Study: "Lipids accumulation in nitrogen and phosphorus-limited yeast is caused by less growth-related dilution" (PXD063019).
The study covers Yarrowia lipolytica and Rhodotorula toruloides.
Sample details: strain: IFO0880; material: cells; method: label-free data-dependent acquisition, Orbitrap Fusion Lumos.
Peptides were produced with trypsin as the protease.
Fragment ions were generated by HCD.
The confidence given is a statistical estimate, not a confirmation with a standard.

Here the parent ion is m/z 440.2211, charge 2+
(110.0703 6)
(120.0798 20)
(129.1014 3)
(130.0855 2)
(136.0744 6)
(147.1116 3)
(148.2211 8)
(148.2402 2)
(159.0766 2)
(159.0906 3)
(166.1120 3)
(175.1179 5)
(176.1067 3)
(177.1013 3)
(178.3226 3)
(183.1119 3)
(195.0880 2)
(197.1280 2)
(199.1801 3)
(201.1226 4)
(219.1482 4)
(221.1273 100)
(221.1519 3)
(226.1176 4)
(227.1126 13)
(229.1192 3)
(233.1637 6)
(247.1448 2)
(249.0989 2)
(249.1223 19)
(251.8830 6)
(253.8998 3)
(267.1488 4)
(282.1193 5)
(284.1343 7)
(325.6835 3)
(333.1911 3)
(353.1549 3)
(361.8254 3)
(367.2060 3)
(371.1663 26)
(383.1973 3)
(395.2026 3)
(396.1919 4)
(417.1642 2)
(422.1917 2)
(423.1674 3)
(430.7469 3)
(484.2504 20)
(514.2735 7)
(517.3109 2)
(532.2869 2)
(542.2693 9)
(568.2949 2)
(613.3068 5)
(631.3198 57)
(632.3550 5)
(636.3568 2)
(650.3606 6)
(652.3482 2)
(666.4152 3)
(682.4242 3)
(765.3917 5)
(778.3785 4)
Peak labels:
227.1126,y2+ +HA
284.1343,y3+ +G
371.1663,y4+ +S
484.2504,y5+ +I
631.3198,y6+ +F
778.3785,y7+ +F
249.1223,b2+ +TF
396.1919,b3+ +F
353.1549,y4-H2O+
613.3068,y6-H2O+
221.1273,a2+
183.1119,int(IS-H2O)
195.0880,int(GH)
201.1226,int(IS)
282.1193,int(SGH)
395.2026,int(ISGH)
110.0703,H immonium
120.0798,F immonium
Likeliest peptide: TFFISGHA
Match confidence: 99%
Elemental formula: C42H58N10O11
Theoretical neutral mass: 878.4287 Da
Backbone bonds with an ion: 6 of 7
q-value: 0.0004
Specificity: one end was not made by the enzyme